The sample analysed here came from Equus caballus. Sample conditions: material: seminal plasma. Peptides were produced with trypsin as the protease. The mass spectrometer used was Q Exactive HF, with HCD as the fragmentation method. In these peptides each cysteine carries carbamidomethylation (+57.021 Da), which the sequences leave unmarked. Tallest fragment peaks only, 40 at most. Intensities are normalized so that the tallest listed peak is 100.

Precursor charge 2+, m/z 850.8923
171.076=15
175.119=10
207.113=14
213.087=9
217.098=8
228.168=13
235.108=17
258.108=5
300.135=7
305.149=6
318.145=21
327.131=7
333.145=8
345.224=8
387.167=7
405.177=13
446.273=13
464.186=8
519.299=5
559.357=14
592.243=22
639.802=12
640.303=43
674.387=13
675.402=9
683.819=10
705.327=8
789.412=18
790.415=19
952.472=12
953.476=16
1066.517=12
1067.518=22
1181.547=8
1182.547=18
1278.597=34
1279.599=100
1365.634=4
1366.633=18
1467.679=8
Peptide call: FSTSPDNYDDITGIR
Chance of being right: 0.99
PTMs: none | Calculated mass: 1699.7689 Da | Precursor mass error: +0.6 ppm | Share of listed intensity explained: 42% | Cleavages seen: 12 of 14 | From protein: Jacalin-type lectin domain-containing protein (A0A3Q2GSZ5) | Species: Equus caballus
Assigned peaks:
* 175.119 = y1
* 207.113 = a2
* 217.098 = b2-H2O
* 235.108 = b2
* 318.145 = b3-H2O
* 327.131 = internal-PDN
* 345.224 = y3
* 405.177 = b4-H2O
* 446.273 = y4
* 559.357 = y5
* 639.802 = y11++
* 674.387 = y6
* 789.412 = y7
* 790.415 = y7 iso1
* 952.472 = y8
* 1066.517 = y9
* 1181.547 = y10
* 1278.597 = y11
* 1365.634 = y12